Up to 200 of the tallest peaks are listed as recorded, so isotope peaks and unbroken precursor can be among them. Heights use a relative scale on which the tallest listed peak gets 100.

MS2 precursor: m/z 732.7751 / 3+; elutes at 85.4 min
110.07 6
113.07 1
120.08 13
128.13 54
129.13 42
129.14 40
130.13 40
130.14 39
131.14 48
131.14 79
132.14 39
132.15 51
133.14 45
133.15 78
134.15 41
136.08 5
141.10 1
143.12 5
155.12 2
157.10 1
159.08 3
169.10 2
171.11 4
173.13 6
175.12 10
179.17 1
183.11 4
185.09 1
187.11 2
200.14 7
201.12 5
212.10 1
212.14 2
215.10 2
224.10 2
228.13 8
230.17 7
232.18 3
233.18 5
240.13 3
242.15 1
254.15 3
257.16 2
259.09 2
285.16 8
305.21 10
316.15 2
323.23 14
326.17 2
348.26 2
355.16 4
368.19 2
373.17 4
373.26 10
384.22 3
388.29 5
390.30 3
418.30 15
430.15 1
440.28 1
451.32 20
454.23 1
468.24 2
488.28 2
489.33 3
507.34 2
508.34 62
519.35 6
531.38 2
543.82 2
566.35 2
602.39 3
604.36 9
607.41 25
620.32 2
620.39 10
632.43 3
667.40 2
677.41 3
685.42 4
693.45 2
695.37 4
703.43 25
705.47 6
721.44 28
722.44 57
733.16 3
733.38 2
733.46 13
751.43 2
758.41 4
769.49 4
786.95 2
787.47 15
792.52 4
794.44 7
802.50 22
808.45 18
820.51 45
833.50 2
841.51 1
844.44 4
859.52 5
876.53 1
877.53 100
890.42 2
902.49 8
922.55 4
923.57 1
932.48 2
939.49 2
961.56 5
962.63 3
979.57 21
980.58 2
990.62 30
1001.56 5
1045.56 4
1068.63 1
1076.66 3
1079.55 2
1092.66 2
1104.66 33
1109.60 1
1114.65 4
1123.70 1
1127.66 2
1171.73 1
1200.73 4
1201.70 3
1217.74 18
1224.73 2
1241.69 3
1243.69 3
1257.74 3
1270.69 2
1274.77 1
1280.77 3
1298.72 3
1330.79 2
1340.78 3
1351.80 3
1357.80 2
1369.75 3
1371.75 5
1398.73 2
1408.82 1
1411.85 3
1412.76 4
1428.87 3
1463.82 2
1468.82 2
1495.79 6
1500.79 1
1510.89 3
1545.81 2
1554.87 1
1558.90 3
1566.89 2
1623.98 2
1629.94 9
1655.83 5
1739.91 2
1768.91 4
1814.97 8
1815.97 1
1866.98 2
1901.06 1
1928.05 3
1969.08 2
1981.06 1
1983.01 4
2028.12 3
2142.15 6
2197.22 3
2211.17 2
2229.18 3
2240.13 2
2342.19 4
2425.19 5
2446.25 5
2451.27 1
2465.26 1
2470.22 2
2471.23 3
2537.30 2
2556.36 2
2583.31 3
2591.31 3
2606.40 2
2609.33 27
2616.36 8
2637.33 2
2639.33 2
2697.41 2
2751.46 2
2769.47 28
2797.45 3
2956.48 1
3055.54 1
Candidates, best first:
  (tmtpro)-ITTTVGLNIGTVDVGK(tmtpro)	secure
Chemical formula: C85[13C]14H172N20[15N]4O30
Monoisotopic mass: 2195.3022 Da
Error: +0.6 ppm
Intensity explained: 70%
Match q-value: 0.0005
Protein match: ADP-ribosylation factor-related protein 1 (Arfrp1, Q63055)
Position in protein: 53-68
Organism: Rattus norvegicus
Order not shown by the fragments: T11-V12
Ion assignments: 451.32 -> y(1)+, 508.34 -> y(2)+, 607.41 -> y(3)+, 722.44 -> y(4)+, 922.55 -> y(6)+, 979.57 -> y(7)+, 1092.66 -> y(8)+, 418.30 -> b(1)+, 519.35 -> b(2)+, 620.39 -> b(3)+, 721.44 -> b(4)+, 820.51 -> b(5)+, 877.53 -> b(6)+, 990.62 -> b(7)+, 1104.66 -> b(8)+, 1217.74 -> b(9)+, 1274.77 -> b(10)+, 961.56 -> y(7)-H2O+, 1558.90 -> y(13)-H2O+, 602.39 -> b(3)-H2O+, 703.43 -> b(4)-H2O+, 802.50 -> b(5)-H2O+, 859.52 -> b(6)-H2O+, 1257.74 -> b(10)-NH3+, 1357.80 -> b(11)-H2O+, 390.30 -> a(1)+, 693.45 -> a(4)+, 792.52 -> a(5)+, 1076.66 -> a(8)+, 143.12 -> int. GL-CO, 157.10 -> int. VG, 159.08 -> int. GT, 171.11 -> int. GL, 173.13 -> int. TV-CO, 183.11 -> int. TV-H2O, 187.11 -> int. VD-CO, 200.14 -> int. LN-CO, 201.12 -> int. TV, 215.10 -> int. VD, 228.13 -> int. LN, 285.16 -> int. GLN, 316.15 -> int. TVD, 373.17 -> int. GTVD, 384.22 -> int. VGLN, 305.21 -> intact tag, 128.13 -> tag reporter, 129.13 -> tag reporter, 129.14 -> tag reporter, 130.13 -> tag reporter, 130.14 -> tag reporter, 131.14 -> tag reporter, 131.14 -> tag reporter, 132.14 -> tag reporter, 132.15 -> tag reporter, 133.14 -> tag reporter, 133.15 -> tag reporter, 134.15 -> tag reporter, 980.58 -> y(7)+ isotope

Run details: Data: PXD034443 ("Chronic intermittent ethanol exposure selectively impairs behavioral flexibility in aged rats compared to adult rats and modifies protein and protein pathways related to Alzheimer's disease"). This sample is of Rattus norvegicus origin. Experimental condition: material: hippocampus; time: aged (70 weeks old at start); tmt mix: ethanol gavage and water gavage rats; fraction: 13. The peptides come from proteins digested with trypsin. Instrument for these spectra: Q Exactive HF.